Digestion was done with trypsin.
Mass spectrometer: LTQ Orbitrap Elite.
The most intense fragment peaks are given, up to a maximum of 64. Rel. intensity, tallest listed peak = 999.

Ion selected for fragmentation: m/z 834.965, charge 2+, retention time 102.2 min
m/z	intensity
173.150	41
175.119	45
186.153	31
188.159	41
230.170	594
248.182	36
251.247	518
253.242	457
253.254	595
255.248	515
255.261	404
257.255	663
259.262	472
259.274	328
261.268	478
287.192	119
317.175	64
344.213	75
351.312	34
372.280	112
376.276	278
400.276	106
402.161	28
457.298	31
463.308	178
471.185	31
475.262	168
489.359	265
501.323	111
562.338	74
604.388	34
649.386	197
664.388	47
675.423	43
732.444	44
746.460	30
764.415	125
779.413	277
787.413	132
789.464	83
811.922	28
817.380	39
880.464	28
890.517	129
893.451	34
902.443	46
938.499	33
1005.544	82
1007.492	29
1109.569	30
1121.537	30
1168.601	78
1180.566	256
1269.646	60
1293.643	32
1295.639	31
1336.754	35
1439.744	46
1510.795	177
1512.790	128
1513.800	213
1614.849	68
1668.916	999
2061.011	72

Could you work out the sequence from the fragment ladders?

Converting the precursor at m/z 834.965 (2+) to neutral mass gives 1667.915 Da.

Take water plus a proton (19.018) as the start and read the y series from the C-terminus:
y1 376.276: +357.258 = K(+229.16)
y2 489.359: +113.083 = L/I
y3 604.388: +115.029 = D
y4 675.423: +71.035 = A
y5 732.444: +57.021 = G
y6 789.464: +57.020 = G
y7 890.517: +101.053 = T
y8 1005.544: +115.027 = D
y9 1168.601: +163.057 = Y
y10 1269.646: +101.045 = T
What is left from the last y ion to MH+: 399.28 = perhaps A + V, or G + L/I, after taking off the terminal +229.16 (order unknown)

b fragments, read from the N-terminus, starting with one proton (1.007):
b1 287.192: +286.185 = G with the terminal +229.16
b2 400.276: +113.084 = L/I
b3 501.323: +101.047 = T
b4 664.388: +163.065 = Y
b5 779.413: +115.025 = D
b6 880.464: +101.051 = T
b? 1180.566: +300.102 = a gap, not read here
b? 1293.643: +113.077 = L/I
Delta (MH+ - H2O - last b): 357.27 = K(+229.16)

Peptide match [+229.1629]-GITYDTGGADIK[+229.1629]; calc. mass 1667.914 Da. The masses do not tell L from I, so that choice is not read from the ladders.

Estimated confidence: very high, 99%
Peaks accounted for: [(376.276, "y1"), (489.359, "y2"), (604.388, "y3"), (675.423, "y4"), (732.444, "y5"), (789.464, "y6"), (890.517, "y7"), (1005.544, "y8"), (1168.601, "y9"), (1269.646, "y10"), (287.192, "b1"), (400.276, "b2"), (501.323, "b3"), (664.388, "b4"), (779.413, "b5"), (880.464, "b6"), (1180.566, "b10"), (1293.643, "b11"), (372.280, "a2"), (1668.916, "parent"), (230.170, "whole tag")]